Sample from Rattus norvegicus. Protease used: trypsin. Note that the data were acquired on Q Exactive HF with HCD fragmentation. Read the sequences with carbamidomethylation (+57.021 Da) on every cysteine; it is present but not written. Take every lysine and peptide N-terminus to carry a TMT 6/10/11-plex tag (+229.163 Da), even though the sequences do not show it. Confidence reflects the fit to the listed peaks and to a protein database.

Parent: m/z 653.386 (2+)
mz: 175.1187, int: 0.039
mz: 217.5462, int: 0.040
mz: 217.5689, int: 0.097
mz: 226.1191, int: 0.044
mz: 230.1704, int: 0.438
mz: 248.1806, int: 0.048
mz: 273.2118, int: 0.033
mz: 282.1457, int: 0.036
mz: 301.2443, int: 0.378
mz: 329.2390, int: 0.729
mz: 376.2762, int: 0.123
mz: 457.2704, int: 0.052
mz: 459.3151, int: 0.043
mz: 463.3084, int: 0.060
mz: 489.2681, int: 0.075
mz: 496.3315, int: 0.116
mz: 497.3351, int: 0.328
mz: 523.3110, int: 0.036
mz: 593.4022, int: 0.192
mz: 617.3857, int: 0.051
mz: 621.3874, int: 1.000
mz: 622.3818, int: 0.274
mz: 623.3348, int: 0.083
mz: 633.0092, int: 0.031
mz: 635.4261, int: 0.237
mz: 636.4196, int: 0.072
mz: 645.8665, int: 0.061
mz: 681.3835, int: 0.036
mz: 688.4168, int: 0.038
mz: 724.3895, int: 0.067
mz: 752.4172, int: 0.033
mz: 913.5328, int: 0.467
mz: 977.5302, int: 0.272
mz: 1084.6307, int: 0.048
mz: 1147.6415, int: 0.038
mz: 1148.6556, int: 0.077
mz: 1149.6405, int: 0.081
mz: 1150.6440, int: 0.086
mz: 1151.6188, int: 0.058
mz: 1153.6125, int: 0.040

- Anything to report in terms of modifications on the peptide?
  Yes: oxidation on M7.

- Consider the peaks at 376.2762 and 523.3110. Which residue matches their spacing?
  The residue matching the gap of 147.0348 is methionine (M) with oxidation, residue mass 147.0354.

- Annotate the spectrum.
  376.2762 y1 +K, 523.3110 y2 +M[Oxidation], 681.3835 y4 +SA, 752.4172 y5 +A, 977.5302 y7 +PQ, 489.2681 y7^2+, 329.2390 b1 +V, 459.3151 y2-CH4SO, 617.3857 y4-CH4SO, 688.4168 y5-CH4SO, 913.5328 y7-CH4SO, 457.2704 y7-CH4SO^2+, 301.2443 a1, 621.3874 precursor-CH4SO^2+, 230.1704 tag ion

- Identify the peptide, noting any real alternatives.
  VPQASAM[Oxidation]K [0.99]

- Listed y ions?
  y1, y2, y4, y5 and y7.

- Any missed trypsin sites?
  There are none.

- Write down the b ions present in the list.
  b1.